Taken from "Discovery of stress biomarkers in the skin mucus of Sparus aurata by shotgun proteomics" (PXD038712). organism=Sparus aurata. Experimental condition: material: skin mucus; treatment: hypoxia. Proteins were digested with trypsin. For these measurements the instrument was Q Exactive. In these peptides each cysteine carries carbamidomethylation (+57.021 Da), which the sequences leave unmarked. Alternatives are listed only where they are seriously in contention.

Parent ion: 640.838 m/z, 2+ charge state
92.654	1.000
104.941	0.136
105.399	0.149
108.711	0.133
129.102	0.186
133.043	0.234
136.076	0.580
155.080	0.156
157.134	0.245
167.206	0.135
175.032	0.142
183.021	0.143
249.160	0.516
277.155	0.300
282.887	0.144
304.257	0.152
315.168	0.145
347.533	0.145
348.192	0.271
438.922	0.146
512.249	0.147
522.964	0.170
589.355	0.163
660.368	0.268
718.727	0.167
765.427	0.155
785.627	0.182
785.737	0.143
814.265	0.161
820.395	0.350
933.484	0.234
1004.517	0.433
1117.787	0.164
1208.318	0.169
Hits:
1) YLAICEDLRK (probable, 90%)
Modified residues: only the fixed ones
Elemental formula: C56H93N15O17S
Monoisotopic mass: 1279.6595 Da
Intensity explained: 42%
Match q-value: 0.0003
Taxon: Sparus aurata
Order not fixed by the main ion series: Y1-L2, E6-K10
Peak annotations: 136.076 immonium Y, 249.160 a2, 1004.517 y8, 820.395 y6, 277.155 b2, 348.192 b3, 660.368 y5, 133.043 immonium C(cam), 933.484 y7, 129.102 y1-H2O